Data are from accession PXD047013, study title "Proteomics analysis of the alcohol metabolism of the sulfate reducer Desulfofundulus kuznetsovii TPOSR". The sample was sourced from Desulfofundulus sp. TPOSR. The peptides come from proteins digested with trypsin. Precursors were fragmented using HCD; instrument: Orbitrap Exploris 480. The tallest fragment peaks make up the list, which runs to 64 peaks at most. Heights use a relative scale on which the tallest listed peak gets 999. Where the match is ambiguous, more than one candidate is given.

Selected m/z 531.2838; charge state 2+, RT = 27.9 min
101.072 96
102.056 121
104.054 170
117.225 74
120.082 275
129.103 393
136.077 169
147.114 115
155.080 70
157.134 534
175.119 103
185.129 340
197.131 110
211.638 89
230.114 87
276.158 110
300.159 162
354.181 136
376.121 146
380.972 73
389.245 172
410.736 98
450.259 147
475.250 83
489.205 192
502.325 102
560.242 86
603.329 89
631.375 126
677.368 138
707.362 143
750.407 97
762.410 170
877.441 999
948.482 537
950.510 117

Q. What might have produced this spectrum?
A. {"LADMELLEK": "99%"}

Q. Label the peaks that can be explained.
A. 877.441 y7 | 948.482 y8 | 157.134 a2 | 129.103 y1-H2O | 185.129 b2 | 489.205 internal DMEL | 389.245 y3 | 104.054 immonium M | 762.410 y6 | 300.159 b3 | 376.121 internal DME | 631.375 y5 | 102.056 immonium E | 147.114 y1 | 276.158 y2 | 502.325 y4 | 560.242 b5

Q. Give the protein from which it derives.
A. Ribosome-binding ATPase YchF (ychF, A0A1M6IJ80, Desulfofundulus thermosubterraneus), residues 133 to 141.

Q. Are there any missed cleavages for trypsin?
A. Zero.